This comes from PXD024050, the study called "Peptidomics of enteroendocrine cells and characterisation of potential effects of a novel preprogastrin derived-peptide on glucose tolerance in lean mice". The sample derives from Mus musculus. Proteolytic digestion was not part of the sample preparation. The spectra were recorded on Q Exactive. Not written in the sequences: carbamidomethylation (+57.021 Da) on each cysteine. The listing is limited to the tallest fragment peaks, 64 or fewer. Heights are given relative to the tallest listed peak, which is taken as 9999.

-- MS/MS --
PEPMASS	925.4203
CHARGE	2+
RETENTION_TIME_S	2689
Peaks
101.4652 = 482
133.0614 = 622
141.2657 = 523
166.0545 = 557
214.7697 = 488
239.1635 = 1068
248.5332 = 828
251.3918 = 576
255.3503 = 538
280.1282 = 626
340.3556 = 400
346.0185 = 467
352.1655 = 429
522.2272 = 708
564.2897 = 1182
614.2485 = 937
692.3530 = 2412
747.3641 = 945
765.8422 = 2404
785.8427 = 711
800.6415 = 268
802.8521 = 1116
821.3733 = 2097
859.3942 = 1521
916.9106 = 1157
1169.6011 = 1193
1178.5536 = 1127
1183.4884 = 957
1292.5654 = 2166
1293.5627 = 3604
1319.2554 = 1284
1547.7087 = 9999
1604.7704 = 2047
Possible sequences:
- ASSGPGTNEDLEQRQFN (fairly high, 90%)
Chemical formula: C75H116N24O31 | Precursor mass error: +1.2 ppm | Intensity explained: 53% | Bond coverage: 7 of 16 | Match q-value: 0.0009
Peak assignments: y13 (1547.7087), y5 (692.3530), y13-NH3(2+) (765.8422), y10 (1292.5654), b16(2+) (859.3942), y4 (564.2897), precursor-NH3(2+) (916.9106), y9 (1178.5536), b15(2+) (785.8427), y2 (280.1282), y1 (133.0614)